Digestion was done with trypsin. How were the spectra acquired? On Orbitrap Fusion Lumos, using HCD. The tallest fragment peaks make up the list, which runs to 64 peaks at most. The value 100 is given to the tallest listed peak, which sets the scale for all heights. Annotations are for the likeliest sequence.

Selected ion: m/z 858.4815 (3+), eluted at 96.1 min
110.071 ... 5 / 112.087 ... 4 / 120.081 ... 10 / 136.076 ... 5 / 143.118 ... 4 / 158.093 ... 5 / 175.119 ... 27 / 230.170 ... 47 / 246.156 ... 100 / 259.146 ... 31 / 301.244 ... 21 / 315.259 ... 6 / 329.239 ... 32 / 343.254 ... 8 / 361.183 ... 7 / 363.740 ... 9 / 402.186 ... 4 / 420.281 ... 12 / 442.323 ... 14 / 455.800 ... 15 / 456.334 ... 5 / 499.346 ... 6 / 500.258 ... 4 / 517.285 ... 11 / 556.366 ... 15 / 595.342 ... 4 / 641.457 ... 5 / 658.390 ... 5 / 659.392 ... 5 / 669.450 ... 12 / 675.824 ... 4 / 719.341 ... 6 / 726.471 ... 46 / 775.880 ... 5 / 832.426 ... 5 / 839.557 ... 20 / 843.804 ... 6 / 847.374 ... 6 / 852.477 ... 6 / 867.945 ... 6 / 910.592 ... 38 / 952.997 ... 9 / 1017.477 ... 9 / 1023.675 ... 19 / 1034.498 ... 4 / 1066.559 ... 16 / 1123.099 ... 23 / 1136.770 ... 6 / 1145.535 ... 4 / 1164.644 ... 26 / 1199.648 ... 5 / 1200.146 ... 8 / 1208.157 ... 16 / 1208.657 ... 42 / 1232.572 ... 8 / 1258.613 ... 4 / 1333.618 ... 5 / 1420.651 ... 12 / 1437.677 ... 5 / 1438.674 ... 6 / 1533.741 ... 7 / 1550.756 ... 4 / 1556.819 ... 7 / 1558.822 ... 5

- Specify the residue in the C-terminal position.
  Arginine (R)

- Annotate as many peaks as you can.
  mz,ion
112.087,R-NH3 immonium
158.093,y1-NH3
175.119,y1
230.170,intact tag
246.156,y2
259.146,y4(2+)
301.244,a1
329.239,b1
361.183,y3
442.323,b2
499.346,b3
500.258,y4-NH3
517.285,y4
556.366,b4
641.457,a5
669.450,b5
675.824,y12(2+)
719.341,y13(2+)
726.471,b6
775.880,y14(2+)
832.426,y15(2+)
839.557,b7
847.374,y7-NH3
852.477,parent-H2O(3+)
867.945,y16(2+)
910.592,b8
952.997,y18(2+)
1017.477,y9-NH3
1023.675,b9
1034.498,y9
1066.559,y21(2+)
1123.099,y22(2+)
1136.770,b10
1145.535,y10-NH3
1164.644,b21(2+)
1232.572,y11-NH3
1333.618,y12-NH3
1420.651,y13-NH3
1437.677,y13
1438.674,y13 isotope
1533.741,y14-NH3
1550.756,y14

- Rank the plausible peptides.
  (+229.16)-VLGGIGIAIISTSQGIMTDRDAR
Confidence in the match: high, 99%

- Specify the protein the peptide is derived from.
  Small ribosomal subunit protein uS8 (rpsH, Q31L20), residues 98 to 120.

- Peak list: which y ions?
  y1, y2, y3, y4, y9, y12, y13, y14, y15, y16, y18, y21 and y22.